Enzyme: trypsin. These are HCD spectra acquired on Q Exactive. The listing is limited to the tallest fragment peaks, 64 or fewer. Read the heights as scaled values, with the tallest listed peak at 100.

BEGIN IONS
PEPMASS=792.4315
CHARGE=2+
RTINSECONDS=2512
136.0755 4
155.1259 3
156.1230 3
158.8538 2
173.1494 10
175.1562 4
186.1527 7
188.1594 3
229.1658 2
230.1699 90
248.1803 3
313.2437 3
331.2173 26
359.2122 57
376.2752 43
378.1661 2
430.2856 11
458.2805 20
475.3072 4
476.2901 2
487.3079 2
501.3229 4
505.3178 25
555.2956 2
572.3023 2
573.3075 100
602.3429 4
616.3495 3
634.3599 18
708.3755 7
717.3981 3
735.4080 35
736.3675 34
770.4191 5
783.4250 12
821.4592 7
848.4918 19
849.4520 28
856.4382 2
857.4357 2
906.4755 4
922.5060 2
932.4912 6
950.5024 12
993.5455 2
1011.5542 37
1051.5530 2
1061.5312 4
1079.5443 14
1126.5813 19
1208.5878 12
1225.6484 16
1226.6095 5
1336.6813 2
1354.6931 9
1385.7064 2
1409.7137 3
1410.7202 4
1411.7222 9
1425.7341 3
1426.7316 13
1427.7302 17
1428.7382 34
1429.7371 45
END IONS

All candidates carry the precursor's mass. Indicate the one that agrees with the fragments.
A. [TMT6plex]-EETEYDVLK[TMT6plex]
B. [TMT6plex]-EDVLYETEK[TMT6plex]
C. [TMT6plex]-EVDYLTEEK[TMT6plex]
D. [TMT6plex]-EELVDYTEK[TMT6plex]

C, namely [TMT6plex]-EVDYLTEEK[TMT6plex]. A count of matched b and y ions gives 4 for A, 10 for B, 16 for C and 6 for D.

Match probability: 0.99
Peak annotations:
- y1, 376.2752
- y2, 505.3178
- y3, 634.3599
- y4, 735.4080
- y5, 848.4918
- y6, 1011.5542
- y7, 1126.5813
- y8, 1225.6484
- b1, 359.2122
- b2, 458.2805
- b3, 573.3075
- b4, 736.3675
- b5, 849.4520
- b6, 950.5024
- b7, 1079.5443
- b8, 1208.5878
- y2-H2O, 487.3079
- y3-H2O, 616.3495
- y4-H2O, 717.3981
- y6-H2O, 993.5455
- b3-H2O, 555.2956
- b6-H2O, 932.4912
- b7-H2O, 1061.5312
- a1, 331.2173
- a2, 430.2856
- a4, 708.3755
- a5, 821.4592
- a6, 922.5060
- a7, 1051.5530
- precursor-H2O++, 783.4250
- int VDY, 378.1661
- imm. Y, 136.0755
- whole tag, 230.1699